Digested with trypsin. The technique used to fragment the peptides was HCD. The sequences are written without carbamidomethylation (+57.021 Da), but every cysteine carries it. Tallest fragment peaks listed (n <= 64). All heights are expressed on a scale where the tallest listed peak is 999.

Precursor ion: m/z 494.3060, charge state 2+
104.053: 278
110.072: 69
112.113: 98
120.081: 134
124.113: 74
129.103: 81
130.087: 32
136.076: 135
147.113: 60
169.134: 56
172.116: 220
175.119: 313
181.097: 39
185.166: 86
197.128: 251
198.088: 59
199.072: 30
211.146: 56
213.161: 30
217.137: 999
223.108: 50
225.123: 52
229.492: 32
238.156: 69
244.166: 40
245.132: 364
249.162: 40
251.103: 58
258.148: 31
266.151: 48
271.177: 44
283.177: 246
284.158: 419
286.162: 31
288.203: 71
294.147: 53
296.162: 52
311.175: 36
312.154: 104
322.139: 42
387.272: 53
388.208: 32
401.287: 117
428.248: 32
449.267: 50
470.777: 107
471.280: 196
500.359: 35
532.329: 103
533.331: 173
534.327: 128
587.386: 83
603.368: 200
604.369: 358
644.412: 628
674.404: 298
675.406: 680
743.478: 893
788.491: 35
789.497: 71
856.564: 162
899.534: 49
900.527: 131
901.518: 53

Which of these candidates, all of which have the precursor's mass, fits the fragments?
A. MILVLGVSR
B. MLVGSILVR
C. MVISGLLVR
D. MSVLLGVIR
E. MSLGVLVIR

MLVGSILVR, option B.

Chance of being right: 0.95
Marked peaks:
- 104.053: imm M
- 175.119: y1
- 217.137: a2
- 245.132: b2
- 258.148: internal GSI
- 387.272: y3
- 500.359: y4
- 587.386: y5
- 644.412: y6
- 743.478: y7
- 856.564: y8